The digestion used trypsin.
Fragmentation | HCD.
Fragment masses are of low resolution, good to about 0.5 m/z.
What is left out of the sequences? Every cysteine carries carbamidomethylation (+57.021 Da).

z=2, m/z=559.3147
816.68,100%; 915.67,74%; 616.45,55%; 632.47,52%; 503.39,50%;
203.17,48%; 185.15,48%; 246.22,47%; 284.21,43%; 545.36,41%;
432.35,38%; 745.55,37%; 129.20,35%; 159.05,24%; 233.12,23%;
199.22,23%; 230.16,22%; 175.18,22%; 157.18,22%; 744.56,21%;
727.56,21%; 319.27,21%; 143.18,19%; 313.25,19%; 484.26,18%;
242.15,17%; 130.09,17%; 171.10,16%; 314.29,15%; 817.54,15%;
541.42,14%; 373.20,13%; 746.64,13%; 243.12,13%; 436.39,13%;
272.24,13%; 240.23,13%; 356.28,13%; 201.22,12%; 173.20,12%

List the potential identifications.
TTVALEALSGR (prob. 99%)

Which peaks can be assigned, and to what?
y8	816.68
y9	915.67
y6	632.47
y5	503.39
b2	203.17
b2-H2O	185.15
b3-H2O	284.21
y4	432.35
y7	745.55
y1 or a2	175.18
y1-H2O	157.18
y7-H2O	727.56
y3	319.27
y8 iso1	817.54
b4 or y7^2	373.20
y7 iso1	746.64
b4-NH3	356.28

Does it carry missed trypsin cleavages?
None were missed.